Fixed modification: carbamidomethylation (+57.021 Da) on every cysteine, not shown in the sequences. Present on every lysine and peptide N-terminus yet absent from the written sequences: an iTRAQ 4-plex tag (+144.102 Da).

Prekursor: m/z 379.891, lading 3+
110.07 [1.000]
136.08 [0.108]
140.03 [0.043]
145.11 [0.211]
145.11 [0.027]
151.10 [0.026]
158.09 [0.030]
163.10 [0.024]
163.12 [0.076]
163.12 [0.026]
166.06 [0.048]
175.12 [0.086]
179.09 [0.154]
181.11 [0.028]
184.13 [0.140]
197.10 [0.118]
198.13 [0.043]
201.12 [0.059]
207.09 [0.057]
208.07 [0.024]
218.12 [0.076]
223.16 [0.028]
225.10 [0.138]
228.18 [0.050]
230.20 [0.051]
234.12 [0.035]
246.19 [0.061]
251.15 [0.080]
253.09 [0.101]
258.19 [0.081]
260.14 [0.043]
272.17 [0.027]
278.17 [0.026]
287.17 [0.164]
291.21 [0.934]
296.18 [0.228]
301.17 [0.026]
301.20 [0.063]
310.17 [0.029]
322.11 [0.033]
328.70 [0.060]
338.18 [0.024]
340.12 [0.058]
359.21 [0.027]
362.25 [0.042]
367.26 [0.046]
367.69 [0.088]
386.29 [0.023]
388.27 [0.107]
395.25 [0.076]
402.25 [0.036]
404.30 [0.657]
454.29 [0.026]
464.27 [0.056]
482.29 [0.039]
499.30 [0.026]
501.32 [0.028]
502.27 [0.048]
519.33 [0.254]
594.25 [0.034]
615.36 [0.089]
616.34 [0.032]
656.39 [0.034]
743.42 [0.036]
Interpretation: LHSHDIK (0.99)
Modifications: only the fixed ones
Chemical formula: C45[13C]6H84N14[15N]2O13
Calculated monoisotopic mass: 1136.6546 Da
Matched intensity: 66%
Bond coverage: 6 of 6
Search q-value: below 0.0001
Protein: Stromal cell-derived factor 2-like protein 1 (Sdf2l1, Q9ESP1)
Fragment ions:
110.07,immonium H
291.21,y1
404.30,y2
519.33,y3
145.11,tag ion
225.10,int(HS)
197.10,int(HS-CO)
253.09,int(HD)
367.69,b5 2+
258.19,b1
395.25,b2
328.70,y4 2+
340.12,int(SHD)
207.09,int(HS-H2O)
464.27,b3-H2O
230.20,a1
367.26,a2
198.13,b2 2+
482.29,b3
743.42,y5
656.39,y4
322.11,int(SHD-H2O)
310.17,b4 2+
501.32,y3-H2O
301.17,b4-H2O 2+
454.29,a3
386.29,y2-H2O

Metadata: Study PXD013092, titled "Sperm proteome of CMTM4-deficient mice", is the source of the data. The sample analysed here came from Mus musculus. Conditions of this sample: material: sperm; itraq mix: Cmtm4 knockout and wild type. The protease used was trypsin. Instrument | Q Exactive.